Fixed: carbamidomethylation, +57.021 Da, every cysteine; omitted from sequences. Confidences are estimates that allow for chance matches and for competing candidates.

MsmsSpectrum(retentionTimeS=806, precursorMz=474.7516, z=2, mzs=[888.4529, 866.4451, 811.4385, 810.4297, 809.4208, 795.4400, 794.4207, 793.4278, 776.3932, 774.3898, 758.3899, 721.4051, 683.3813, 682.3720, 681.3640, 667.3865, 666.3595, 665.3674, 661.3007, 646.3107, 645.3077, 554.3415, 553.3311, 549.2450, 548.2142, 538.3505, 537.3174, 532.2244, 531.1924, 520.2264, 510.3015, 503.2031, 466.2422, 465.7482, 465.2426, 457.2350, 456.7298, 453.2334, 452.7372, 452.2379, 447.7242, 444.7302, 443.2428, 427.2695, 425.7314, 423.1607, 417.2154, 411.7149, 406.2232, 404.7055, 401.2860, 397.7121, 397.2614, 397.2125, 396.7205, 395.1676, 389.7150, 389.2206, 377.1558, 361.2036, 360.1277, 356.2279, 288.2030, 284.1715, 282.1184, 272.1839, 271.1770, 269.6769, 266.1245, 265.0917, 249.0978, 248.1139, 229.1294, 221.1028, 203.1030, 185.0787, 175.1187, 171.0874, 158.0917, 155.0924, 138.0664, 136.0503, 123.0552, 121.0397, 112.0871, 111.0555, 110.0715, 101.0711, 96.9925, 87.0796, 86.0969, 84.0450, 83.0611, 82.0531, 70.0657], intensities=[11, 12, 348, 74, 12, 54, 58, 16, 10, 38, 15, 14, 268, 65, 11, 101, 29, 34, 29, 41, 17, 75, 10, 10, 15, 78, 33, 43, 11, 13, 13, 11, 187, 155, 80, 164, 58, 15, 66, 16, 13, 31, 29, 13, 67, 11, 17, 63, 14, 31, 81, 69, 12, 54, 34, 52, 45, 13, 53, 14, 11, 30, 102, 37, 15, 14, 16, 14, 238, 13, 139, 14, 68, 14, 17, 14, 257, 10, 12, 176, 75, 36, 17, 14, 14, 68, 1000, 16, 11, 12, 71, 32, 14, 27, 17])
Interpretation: HQEH[Oxidation]ILR (prob. 75%)
Neutral mass: 947.489 Da
Peak identities: 84.0450 is Imm-E-H2O, 86.0969 is Imm-L/I, 101.0711 is Imm-Q, 110.0715 is Imm-H, 112.0871 is Imm-R-NH3, 158.0917 is y1-NH3, 175.1187 is y1, 248.1139 is b2-H2O, 249.0978 is b2-NH3, 266.1245 is b2, 271.1770 is y2-NH3, 288.2030 is y2, 377.1558 is b3-H2O, 395.1676 is b3, 397.2125 is y6-H2O^2+, 397.7121 is y6-NH3^2+, 401.2860 is y3, 406.2232 is y6^2+, 465.7482 is p-H2O^2+, 466.2422 is p-NH3^2+, 520.2264 is a4, 531.1924 is b4-NH3, 537.3174 is y4-NH3, 548.2142 is b4, 554.3415 is y4, 661.3007 is b5, 665.3674 is y5-H2O, 666.3595 is y5-NH3, 683.3813 is y5, 774.3898 is b6, 793.4278 is y6-H2O, 794.4207 is y6-NH3, 811.4385 is y6

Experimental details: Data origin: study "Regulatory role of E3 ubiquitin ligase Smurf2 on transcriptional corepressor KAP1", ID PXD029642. The sample was prepared from Homo sapiens. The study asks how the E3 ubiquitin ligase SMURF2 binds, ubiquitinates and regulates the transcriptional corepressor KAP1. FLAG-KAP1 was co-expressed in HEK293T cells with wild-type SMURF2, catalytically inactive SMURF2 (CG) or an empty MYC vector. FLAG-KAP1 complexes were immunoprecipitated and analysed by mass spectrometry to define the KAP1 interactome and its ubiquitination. Recorded for this sample: strain: HEK293T; material: cells; genotype: FLAG-KAP1 overexpression. Proteins were subjected to digestion with trypsin. Tandem mass spectra were obtained on Q Exactive by means of HCD fragmentation.